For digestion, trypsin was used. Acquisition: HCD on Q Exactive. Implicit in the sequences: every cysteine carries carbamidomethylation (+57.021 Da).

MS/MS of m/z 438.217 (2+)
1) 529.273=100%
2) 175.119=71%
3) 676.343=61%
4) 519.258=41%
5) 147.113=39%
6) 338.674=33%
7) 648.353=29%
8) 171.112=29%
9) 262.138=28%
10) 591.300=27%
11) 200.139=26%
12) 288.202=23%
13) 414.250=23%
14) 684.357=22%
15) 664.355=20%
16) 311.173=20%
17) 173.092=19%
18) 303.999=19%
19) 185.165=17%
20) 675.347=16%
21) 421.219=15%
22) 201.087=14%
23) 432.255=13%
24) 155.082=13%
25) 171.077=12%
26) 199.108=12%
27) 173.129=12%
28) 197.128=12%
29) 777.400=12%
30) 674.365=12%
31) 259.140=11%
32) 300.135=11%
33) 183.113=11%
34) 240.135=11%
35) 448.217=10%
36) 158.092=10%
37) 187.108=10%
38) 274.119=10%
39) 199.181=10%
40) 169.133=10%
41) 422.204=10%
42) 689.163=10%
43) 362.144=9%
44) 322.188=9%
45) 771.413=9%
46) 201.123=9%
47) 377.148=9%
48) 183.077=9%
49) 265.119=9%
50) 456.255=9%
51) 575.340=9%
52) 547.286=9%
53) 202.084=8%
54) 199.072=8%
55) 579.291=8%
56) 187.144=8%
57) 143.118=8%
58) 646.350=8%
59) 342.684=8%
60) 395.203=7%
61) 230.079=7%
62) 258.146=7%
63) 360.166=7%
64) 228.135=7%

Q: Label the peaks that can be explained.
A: {"y1": 147.113, "y2": 262.138, "y3": 448.217, "y4": 519.258, "y6": 675.347, "b2": 201.087, "b2-H2O": 183.077, "a2": 173.092}

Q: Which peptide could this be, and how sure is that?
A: {"EAGVAWDK": "95%"}

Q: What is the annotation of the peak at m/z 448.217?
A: The signal at m/z 448.217 corresponds to y3, namely the last 3 residues (WDK), charge 1+.

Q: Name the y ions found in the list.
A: y1, y2, y3, y4 and y6.

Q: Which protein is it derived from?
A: Integrator complex subunit 1 (INTS1, A0AAA9TV32), residues 559 to 566.